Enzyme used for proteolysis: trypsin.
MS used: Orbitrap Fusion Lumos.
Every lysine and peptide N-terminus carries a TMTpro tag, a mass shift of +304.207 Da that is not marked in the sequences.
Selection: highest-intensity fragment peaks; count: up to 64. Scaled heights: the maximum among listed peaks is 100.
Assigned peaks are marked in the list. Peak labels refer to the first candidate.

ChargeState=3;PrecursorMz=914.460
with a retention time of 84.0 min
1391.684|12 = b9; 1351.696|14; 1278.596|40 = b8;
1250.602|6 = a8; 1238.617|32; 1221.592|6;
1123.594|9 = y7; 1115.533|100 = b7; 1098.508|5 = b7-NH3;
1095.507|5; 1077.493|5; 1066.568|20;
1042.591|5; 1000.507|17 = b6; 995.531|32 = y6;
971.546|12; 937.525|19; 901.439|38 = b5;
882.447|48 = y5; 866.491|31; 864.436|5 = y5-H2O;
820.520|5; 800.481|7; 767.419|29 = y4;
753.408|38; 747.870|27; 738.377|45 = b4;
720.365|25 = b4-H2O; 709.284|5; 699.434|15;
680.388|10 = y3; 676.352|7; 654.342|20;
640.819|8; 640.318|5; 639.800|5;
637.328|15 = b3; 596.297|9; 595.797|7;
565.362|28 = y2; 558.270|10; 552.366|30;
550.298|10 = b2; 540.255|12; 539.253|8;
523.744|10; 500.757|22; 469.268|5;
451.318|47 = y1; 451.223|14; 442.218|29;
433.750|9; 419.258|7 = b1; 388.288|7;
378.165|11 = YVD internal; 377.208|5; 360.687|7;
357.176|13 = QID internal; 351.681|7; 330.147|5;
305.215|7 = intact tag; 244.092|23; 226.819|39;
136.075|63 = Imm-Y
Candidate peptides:
1. NMSTYVDYIINQIDSDNK 0.90
Elemental formula: C107[13C]14H191N25[15N]4O40S; Monoisotopic mass: 2740.3875 Da; Matched intensity: 53%; Cleavages seen: 16 of 17; Neutral mass: 2740.358 Da; Stretches of unproven order: I10-N11